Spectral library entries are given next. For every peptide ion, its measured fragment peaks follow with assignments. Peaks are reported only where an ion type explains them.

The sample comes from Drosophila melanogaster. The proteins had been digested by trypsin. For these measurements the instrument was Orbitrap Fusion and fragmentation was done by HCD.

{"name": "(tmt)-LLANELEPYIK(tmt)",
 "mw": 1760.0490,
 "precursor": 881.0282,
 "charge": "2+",
 "moz": [136.076,230.170,233.128,261.123,299.172,315.259,343.254,357.176,376.275,428.215,428.344,456.338,489.360,527.376,641.419,652.424,742.465,749.475,770.460,855.550,860.509,872.517,878.519,883.543,984.594,991.603,1012.587,1234.689,1272.700,1305.725,1418.806],
 "int": [16.5,100.0,3.7,9.0,3.7,23.9,53.8,4.8,44.5,6.3,4.9,33.2,22.7,24.1,20.7,8.9,15.0,98.4,44.5,7.0,6.1,6.4,10.6,29.6,8.9,11.5,56.0,7.1,6.8,11.5,6.1],
 "ann": ["immonium Y","cleaved tag","int PY-CO","int PY","int LAN","a1","b1","int NEL","y1","int LANE","a2","b2","y2","b3","b4","y3","a5","y4","b5","a6","y5-H2O","parent-NH3++","y5","b6","a7","y6","b7","y8","b9","y9","y10"]}
Confidence: 99%

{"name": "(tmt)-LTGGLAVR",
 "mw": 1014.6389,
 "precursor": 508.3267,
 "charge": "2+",
 "moz": [112.087,143.118,157.108,158.092,171.113,175.119,185.128,216.098,228.134,230.170,242.149,257.160,274.187,299.171,315.259,328.197,329.181,343.254,345.223,444.301,498.302,499.321,501.323,515.329,530.350,558.345,572.351,643.434,656.371,671.429,673.398,714.471,742.465,813.540,841.534],
 "int": [9.4,10.6,3.2,23.3,8.7,100.0,2.6,9.3,4.6,70.1,2.9,17.6,6.2,6.1,17.7,9.9,8.0,22.4,4.1,8.1,2.4,4.4,8.6,4.0,4.1,63.2,16.4,36.4,2.7,78.7,37.8,10.2,63.6,2.4,4.9],
 "ann": ["immonium R-NH3","int GL-CO","y1-H2O","y1-NH3","int GL","y1","int LA","int TGG","int GGL","cleaved tag","int GLA","y2-NH3","y2","int GGLA","a1","y3-NH3","int TGGL","b1","y3","b2","y5-NH3","parent-H2O++","b3","y5","a4","b4","y6","a5","y7-NH3","b5","y7","a6","b6","a7","b7"]}
Confidence: 99%